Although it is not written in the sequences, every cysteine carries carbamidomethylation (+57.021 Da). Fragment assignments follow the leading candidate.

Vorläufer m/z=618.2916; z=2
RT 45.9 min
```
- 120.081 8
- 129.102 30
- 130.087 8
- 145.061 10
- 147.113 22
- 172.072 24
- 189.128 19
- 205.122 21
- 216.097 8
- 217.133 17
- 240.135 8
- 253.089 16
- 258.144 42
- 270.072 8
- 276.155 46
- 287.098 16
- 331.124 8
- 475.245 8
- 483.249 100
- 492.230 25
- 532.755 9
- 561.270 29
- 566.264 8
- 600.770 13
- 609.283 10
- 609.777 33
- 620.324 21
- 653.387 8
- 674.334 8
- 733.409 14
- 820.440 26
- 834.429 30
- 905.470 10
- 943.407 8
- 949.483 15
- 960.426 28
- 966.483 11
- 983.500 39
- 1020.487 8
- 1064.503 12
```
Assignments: [(147.113, "y(1)"), (276.155, "y(2)"), (492.230, "y(4)"), (620.324, "y(5)"), (733.409, "y(6)"), (820.440, "y(7)"), (949.483, "y(8)"), (475.245, "y(8)(2+)"), (1064.503, "y(9)"), (532.755, "y(9)(2+)"), (561.270, "y(10)(2+)"), (172.072, "b(2)"), (287.098, "b(3)"), (960.426, "b(9)"), (129.102, "y(1)-18"), (130.087, "y(1)-17"), (258.144, "y(2)-18"), (270.072, "b(3)-17"), (943.407, "b(9)-17"), (609.283, "prec-18(2+)"), (609.777, "prec-17(2+)")]
Proposed peptides:
  NGDESLKTDEK - confident
Intensity explained: 55%
Backbone bonds with an ion: 9 of 10
Precursor neutral mass: 1234.569 Da
Stretches of unproven order: T8-D9

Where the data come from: Fragmentation: HCD. Source: synthetic peptides.